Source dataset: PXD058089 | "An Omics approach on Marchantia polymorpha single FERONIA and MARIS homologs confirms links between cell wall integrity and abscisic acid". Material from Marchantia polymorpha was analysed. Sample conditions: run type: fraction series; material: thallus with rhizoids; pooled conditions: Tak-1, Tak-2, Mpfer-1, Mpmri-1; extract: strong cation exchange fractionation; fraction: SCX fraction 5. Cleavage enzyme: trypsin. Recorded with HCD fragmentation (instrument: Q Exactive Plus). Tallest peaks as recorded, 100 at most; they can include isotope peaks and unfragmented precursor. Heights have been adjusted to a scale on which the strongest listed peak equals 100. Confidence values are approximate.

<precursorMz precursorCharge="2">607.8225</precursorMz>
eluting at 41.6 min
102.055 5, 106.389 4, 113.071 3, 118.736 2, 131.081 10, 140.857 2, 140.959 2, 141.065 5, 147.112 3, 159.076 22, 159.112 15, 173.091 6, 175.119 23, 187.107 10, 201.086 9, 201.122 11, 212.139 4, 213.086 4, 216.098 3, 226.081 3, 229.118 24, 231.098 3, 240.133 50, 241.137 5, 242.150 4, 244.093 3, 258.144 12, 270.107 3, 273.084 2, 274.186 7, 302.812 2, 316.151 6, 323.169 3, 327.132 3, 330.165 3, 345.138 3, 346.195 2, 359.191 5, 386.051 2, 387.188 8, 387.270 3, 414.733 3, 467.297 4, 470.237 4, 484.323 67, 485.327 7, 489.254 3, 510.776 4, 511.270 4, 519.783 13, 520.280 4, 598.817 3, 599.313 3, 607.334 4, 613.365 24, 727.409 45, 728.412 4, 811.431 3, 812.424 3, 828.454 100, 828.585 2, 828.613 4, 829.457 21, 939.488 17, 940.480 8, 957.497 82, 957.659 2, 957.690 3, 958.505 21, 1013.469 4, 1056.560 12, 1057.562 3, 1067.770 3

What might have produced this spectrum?
ASVETNEPLVR - very strong

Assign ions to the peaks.
- y1, 175.119
- y2, 274.186
- y3, 387.270
- y4, 484.323
- y5, 613.365
- y6, 727.409
- y7, 828.454
- y7(2+), 414.733
- y8, 957.497
- y9, 1056.560
- b2, 159.076
- b3, 258.144
- b4, 387.188
- y4-NH3, 467.297
- y7-NH3, 811.431
- y8-H2O, 939.488
- y9-H2O(2+), 519.783
- b2-H2O, 141.065
- b3-H2O, 240.133
- a2, 131.081
- a4, 359.191
- precursor-H2O(2+), 598.817
- internal SV-CO, 159.112
- internal SV, 187.107
- internal VE-CO, 201.122
- internal ET-H2O, 213.086
- internal TN, 216.098
- internal NE-H2O, 226.081
- internal VE, 229.118
- internal ET, 231.098
- internal NE, 244.093
- internal SVE, 316.151
- internal VET, 330.165
- internal ETN, 345.138
- E immonium, 102.055
- b3-H2O iso1, 241.137
- y4 iso1, 485.327
- y9-H2O(2+) iso1, 520.280
- y6 iso1, 728.412
- y7 iso1, 829.457
- y8 iso1, 958.505
- y9 iso1, 1057.562

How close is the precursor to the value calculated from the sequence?
Taking 607.8224 as the calculated m/z, the error equals +0.1 ppm.